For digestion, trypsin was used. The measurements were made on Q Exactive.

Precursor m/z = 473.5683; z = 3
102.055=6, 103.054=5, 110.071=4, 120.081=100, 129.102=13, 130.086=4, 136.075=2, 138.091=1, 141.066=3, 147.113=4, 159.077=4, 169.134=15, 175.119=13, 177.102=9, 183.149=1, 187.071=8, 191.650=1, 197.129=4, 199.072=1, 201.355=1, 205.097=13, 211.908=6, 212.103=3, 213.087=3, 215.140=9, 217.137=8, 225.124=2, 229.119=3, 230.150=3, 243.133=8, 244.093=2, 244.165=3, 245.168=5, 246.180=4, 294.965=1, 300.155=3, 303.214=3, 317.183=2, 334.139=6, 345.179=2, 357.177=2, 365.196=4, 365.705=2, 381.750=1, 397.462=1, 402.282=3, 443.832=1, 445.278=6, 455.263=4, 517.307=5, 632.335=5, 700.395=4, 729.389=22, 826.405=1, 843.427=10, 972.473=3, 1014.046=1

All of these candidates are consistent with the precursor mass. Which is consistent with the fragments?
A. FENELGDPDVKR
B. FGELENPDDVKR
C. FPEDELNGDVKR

Answer B: FGELENPDDVKR.

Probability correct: 99%
What each peak is: imm(F) 120.081, y6 729.389, b2 205.097, y1 175.119, y7 843.427, int EL-CO 215.140, a2 177.102, int EL 243.133, int GE 187.071, imm(E) 102.055, b3 334.139, y5 632.335, y4 517.307, int GE-CO 159.077, y6^2+ 365.196, int NP 212.103, y8 972.473, int GEL 300.155, int PD 213.087, y3 402.282, y2 303.214, int EL-H2O 225.124, int LEN 357.177, int EN 244.093, y7-NH3 826.405